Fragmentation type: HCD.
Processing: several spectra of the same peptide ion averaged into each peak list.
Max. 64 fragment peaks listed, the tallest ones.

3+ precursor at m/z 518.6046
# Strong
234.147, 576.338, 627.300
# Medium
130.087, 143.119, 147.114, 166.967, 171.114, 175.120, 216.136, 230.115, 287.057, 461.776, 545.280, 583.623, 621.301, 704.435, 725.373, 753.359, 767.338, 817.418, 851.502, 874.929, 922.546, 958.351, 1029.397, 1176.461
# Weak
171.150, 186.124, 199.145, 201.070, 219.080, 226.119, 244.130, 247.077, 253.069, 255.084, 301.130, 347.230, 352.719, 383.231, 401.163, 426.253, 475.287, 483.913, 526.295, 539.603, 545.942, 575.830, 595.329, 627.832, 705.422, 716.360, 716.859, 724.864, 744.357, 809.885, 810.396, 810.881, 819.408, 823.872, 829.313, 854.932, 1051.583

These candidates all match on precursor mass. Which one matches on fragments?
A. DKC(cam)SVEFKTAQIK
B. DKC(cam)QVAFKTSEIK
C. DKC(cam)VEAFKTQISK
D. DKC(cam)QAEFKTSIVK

Choose C, DKC(cam)VEAFKTQISK.

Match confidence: almost certain
Identified fragments: y5 = 576.34, y2 = 234.15, y1 = 147.11, y6 = 704.44, y1-NH3 = 130.09, y7 = 851.50, y8 = 922.55, y8^2 = 461.78, a2 = 216.14, y3 = 347.23, y9 = 1051.58, y7^2 = 426.25, b2-H2O = 226.12, y6^2 = 352.72, b2 = 244.13, y4 = 475.29, y9^2 = 526.30, y10^2 = 575.83